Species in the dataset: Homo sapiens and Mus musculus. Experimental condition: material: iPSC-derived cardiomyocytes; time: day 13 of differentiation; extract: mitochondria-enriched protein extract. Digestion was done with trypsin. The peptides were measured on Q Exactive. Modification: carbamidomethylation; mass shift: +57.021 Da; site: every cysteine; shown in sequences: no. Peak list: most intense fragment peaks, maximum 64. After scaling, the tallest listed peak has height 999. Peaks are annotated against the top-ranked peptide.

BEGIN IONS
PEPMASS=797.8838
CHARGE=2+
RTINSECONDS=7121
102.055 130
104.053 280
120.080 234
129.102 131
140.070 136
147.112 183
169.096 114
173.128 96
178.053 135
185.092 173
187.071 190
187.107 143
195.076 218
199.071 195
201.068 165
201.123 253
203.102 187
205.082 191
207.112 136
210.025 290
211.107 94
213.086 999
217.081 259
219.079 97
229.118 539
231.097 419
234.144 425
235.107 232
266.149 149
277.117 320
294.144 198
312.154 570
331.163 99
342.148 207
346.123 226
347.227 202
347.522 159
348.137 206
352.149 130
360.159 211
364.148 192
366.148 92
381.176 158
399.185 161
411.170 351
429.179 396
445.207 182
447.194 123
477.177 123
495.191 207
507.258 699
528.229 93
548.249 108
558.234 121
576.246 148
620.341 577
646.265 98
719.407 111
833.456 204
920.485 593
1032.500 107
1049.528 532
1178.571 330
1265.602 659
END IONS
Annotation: 147.112 is y1 +K, 234.144 is y2 +S, 347.227 is y3 +L, 507.258 is y4 +C, 620.341 is y5 +L, 719.407 is y6 +V, 833.456 is y7 +N, 920.485 is y8 +S, 1049.528 is y9 +E, 1178.571 is y10 +E, 1265.602 is y11 +S, 231.097 is b2 +ET, 129.102 is y1-H2O, 1032.500 is y9-NH3, 213.086 is b2-H2O, 312.154 is b3-H2O, 399.185 is b4-H2O, 528.229 is b5-H2O, 102.055 is a1, 203.102 is a2, 169.096 is internal VS-H2O, 173.128 is internal TV-CO, 187.107 is internal VS, 199.071 is internal SE-H2O, 201.123 is internal TV, 217.081 is internal SE, 346.123 is internal SEE
Best candidate: ETVSEESNVLCLSK (0.99)
Modifications: only the fixed ones | Chemical formula: C65H111N17O27S | Calculated monoisotopic mass: 1593.7556 Da | Mass error: -1.6 ppm | Intensity explained: 55% | Backbone bonds with an ion: 12 of 13 | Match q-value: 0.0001 | Observed mass: 1593.753 Da | Order not fixed by the main ion series: E1-T2